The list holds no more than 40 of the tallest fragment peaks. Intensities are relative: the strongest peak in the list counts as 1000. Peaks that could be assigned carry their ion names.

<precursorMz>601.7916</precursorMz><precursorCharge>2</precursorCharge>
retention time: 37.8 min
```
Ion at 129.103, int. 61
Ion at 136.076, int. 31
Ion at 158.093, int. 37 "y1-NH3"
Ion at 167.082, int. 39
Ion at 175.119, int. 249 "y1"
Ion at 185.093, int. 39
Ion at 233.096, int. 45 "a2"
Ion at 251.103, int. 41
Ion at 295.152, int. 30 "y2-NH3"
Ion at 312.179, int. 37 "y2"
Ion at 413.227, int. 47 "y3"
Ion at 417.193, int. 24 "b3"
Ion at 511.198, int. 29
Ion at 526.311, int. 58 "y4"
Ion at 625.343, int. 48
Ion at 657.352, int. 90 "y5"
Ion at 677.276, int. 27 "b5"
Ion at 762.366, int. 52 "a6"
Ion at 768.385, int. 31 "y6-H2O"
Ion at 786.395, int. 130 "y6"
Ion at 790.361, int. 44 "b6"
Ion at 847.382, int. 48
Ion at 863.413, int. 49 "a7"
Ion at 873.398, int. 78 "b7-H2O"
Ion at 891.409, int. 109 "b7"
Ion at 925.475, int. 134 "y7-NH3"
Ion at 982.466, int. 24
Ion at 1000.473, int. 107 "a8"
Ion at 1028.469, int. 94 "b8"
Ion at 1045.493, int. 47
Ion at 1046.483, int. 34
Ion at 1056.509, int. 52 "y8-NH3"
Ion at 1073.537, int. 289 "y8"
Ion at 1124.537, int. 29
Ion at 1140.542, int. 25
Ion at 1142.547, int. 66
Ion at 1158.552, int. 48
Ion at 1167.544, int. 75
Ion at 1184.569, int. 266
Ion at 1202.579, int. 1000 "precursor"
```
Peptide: EMREMLTHR
Confidence in the match: secure, 99%
PTMs: none | Precursor mass error: -0.8 ppm | Intensity explained: 75% | Order not shown by the fragments: M2-R3

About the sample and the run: Source organism: Homo sapiens. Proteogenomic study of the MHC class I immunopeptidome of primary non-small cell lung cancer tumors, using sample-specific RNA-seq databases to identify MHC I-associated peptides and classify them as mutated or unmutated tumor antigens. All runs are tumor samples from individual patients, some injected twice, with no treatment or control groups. Sample details: material: lung tumor tissue; clinical group: non-small cell lung carcinoma; extract: MHC class I immunoprecipitation (W6/32), eluted peptides. Enzyme field: none; sample not digested. Instrument of acquisition: orbitrap.